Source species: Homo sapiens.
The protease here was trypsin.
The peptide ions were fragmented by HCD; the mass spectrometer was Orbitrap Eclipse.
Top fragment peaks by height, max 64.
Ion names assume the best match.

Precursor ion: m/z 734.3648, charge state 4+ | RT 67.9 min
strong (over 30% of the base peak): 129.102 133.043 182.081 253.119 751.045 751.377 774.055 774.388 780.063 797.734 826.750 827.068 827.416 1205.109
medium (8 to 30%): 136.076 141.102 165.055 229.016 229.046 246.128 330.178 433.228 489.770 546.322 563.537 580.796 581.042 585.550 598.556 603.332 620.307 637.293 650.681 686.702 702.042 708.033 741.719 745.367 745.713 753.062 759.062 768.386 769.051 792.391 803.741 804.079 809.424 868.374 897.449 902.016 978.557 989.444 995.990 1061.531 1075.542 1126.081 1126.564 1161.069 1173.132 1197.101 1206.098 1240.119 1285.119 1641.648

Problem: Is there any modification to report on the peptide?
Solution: Yes, oxidation on M17 and carbamidomethylation on C23.

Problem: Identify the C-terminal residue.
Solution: Y (tyrosine).

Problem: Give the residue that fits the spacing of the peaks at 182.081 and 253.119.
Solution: Measured gap 71.038 versus residue mass 71.037: a match to alanine (A).

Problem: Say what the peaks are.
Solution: 133.04 -> immonium C(cam) | 751.38 -> b20^3+i | 182.08 -> y1 | 1205.11 -> b22^2 | 253.12 -> y2 | 780.06 -> b21^3 | 751.05 -> b20^3 | 708.03 -> b19^3 | 136.08 -> immonium Y | 603.33 -> b11^2 | 804.08 -> b22^3+i | 902.02 -> b16^2 | 1161.07 -> b21-NH3^2 | 650.68 -> b17^3 | 489.77 -> b9^2 | 330.18 -> b3 | 1126.08 -> b20^2 | 1285.12 -> b23^2 | 1061.53 -> b19^2 | 803.74 -> b22^3 | 433.23 -> b8^2 | 546.32 -> b10^2

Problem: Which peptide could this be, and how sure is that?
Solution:
1. NSKPVHTTILNPHIHLM(+15.99)GDESAC(+57.02)IAY - 95%

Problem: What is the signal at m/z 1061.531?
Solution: The identity of the m/z 1061.531 peak is b19^2: the first 19 residues (NSKPVHTTILNPHIHLMGD), charge 2+.

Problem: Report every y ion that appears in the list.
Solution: y1 and y2.

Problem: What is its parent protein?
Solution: Calcium/calmodulin-dependent protein kinase type II subunit alpha (CAMK2A, Q9UQM7), residues 406 to 431.